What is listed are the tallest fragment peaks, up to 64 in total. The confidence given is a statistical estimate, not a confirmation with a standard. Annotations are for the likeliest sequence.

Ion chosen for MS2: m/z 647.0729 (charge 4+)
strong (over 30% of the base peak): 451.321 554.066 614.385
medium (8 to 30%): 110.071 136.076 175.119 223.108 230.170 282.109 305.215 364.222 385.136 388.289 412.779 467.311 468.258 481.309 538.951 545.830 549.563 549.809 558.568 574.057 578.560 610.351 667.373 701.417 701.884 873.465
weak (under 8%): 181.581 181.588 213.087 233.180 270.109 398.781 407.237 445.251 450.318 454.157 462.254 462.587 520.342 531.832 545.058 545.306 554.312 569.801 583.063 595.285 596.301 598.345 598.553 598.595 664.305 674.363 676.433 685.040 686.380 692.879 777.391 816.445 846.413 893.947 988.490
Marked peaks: {"451.32": "y1", "614.39": "y2", "701.42": "y3", "136.08": "imm(Y)", "481.31": "b3^2+", "667.37": "b6^2+", "701.88": "b7-H3PO4^2+", "545.83": "b4^2+", "412.78": "b2^2+", "610.35": "b5^2+", "110.07": "imm(H)", "873.47": "y5", "305.22": "whole tag", "364.22": "b4^3+", "385.14": "int. PDGD", "213.09": "int. PD", "445.25": "b6^3+", "988.49": "y6", "893.95": "b11-H3PO4^2+", "407.24": "b5^3+", "816.45": "y4", "270.11": "int. PDG"}
Rank 1: [TMTpro]-SK[TMTpro]HEENS[Phospho]PDGDSYK[TMTpro] - 0.99
Modified residues: a TMTpro tag on the N-terminus, a TMTpro tag on K2, phosphorylation on S7 and a TMTpro tag on K14
Formula: C89[13C]21H173N22[15N]6O40P
Bond coverage: 11 of 13
Protein's organism: Plasmodium falciparum
Order not fixed by the main ion series: S1-K2, S7-P8

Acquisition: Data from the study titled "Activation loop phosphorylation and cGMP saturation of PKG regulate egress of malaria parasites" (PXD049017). Species of origin: Plasmodium falciparum 3D7. Sample details: strain: 3D7; material: schizonts; treatment: compound 2 for 2 h then washout for 15 min; extract: phosphopeptides (SMOAC TiO2 and Fe-NTA), high pH reversed-phase fraction; tmt mix: PKG-GFP control, pkg T695A and pkg T695E lines (rapamycin treated), 3 biological x 2 technical replicates; fraction: 4. Digestion of the proteins employed trypsin. Setup: Orbitrap Eclipse, HCD.